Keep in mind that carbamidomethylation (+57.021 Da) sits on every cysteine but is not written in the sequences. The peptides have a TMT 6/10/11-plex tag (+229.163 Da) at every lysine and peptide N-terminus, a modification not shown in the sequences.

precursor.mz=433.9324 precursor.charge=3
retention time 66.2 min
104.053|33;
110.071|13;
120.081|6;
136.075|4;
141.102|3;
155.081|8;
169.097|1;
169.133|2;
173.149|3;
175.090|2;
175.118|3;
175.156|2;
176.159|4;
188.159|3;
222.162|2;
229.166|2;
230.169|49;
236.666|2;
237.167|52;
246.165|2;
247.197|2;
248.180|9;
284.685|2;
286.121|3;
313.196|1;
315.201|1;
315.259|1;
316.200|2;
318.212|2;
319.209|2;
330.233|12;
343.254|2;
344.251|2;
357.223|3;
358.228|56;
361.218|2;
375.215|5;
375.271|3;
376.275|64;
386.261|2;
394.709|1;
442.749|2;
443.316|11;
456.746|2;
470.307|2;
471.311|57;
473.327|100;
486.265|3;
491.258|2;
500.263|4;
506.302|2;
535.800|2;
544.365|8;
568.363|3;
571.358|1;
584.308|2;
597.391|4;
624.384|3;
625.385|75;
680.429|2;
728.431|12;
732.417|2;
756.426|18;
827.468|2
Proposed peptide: QIPGMAPK 99%
Bonds covered: 7 of 7
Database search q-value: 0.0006
Measured neutral mass: 1298.775 Da
Cleavage: one end was not made by the enzyme
Stretches of unproven order: none
Fragment assignments: 104.053: M immonium; 141.102: internal AP-CO; 155.081: internal PG; 169.097: internal AP; 230.169: cleaved tag; 237.167: y2++; 286.121: internal PGM; 330.233: a1+; 358.228: b1+; 376.275: y1+; 443.316: a2+; 471.311: b2+; 473.327: y2+; 544.365: y3+; 568.363: b3+; 597.391: a4+; 625.385: b4+; 728.431: a5+; 756.426: b5+; 827.468: b6+

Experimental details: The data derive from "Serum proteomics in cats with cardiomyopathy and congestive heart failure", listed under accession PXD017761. The sample was taken from Felis catus. Recorded for this sample: material: serum. Proteolytic enzyme: trypsin. Which instrument? Q Exactive.